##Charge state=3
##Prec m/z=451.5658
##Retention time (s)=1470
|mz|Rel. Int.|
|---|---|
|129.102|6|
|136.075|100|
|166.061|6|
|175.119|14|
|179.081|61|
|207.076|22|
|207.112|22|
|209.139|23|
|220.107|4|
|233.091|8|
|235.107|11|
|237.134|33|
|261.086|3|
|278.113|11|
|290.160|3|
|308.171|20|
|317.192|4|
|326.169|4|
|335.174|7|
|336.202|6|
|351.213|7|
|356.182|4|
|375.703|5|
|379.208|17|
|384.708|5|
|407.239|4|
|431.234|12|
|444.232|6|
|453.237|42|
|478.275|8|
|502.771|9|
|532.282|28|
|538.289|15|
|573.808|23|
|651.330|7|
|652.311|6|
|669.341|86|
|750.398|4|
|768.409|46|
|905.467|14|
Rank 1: [Carbamyl]-YAAVHVHTNAAR
Estimated probability: 99%
Other candidates: nothing close
Calculated mass: 1351.6745 Da
Cleavages seen: 10 of 11
Species: Homo sapiens
Order not fixed by the main ion series: none
Matched peaks:
mz,ion
136.08,Y immonium
175.12,y1
179.08,a1
207.08,b1
209.14,internal VH-CO
237.13,internal VH
278.11,b2
308.17,internal AVH
317.19,y3
326.17,y6-H2O 2+
335.17,y6 2+
336.20,internal VHV
375.70,y7-H2O 2+
379.21,internal AAVH
384.71,y7 2+
407.24,internal AVHV
431.23,y4
444.23,y8-H2O 2+
453.24,y8 2+
502.77,y9 2+
532.28,y5
538.29,y10 2+
573.81,y11 2+
651.33,y6-H2O
652.31,y6-NH3
669.34,y6
750.40,y7-H2O
768.41,y7
905.47,y8

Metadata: Biological source: Homo sapiens. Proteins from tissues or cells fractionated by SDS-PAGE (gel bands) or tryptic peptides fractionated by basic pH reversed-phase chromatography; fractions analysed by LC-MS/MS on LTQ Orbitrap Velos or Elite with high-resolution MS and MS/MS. Sample details: clinical group: histologically normal; time: fetal; material: heart; extract: basic reversed-phase peptide fractionation; method: basic reversed-phase fractionation, LTQ Orbitrap Elite; fraction: 26. The sample was digested using trypsin. The technique used to fragment the peptides was HCD.